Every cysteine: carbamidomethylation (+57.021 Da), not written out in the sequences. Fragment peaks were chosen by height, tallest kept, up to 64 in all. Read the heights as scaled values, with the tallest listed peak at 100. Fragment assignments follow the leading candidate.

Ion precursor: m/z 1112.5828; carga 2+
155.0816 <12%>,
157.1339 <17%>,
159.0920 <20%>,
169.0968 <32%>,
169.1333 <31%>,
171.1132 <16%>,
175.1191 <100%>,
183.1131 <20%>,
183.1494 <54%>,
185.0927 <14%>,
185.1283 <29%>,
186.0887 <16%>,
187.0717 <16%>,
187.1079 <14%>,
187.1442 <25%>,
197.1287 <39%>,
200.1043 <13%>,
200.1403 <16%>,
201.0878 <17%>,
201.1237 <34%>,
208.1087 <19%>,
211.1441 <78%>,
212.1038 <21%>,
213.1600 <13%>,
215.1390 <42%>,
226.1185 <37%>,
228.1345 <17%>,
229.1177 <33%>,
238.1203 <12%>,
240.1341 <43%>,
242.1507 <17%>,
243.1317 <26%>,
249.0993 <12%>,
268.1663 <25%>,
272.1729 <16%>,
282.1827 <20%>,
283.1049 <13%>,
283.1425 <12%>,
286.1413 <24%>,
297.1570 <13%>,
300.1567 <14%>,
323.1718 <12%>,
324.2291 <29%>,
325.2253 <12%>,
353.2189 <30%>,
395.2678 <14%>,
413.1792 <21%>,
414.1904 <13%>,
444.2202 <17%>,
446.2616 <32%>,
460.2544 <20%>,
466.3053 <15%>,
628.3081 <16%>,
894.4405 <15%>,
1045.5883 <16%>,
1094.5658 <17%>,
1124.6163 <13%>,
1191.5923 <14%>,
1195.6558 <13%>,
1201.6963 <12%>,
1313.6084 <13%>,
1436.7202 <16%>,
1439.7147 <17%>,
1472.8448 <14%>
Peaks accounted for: 240.1341 b3, 446.2616 y4, 353.2189 b4, 159.0920 W immonium, 466.3053 b5, 894.4405 y7, 325.2253 a4
ID: AAPLIAAAGQDLTHWFDPTTK
Estimated confidence: 0.35
Not ruled out: something unlisted [0.65]
Precursor neutral mass: 2223.151 Da

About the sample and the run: In terms of species, the sample is from Chlamydomonas reinhardtii. The study characterises the ciliary glycocalyx of Chlamydomonas reinhardtii, whose main component is the mucin-like glycoprotein FMG1B, using cryo-EM, cryo-ET and proteomics, and compares wild type with fmg1b and fmg1a-fmg1b mutants. The runs deposited here are in-source CID LC-MS/MS analyses of isolated cilia from the wild-type strain, used to identify N-glycosites of FMG1B. Protein cleavage by trypsin. MS instrument: Q Exactive HF | fragmentation: HCD.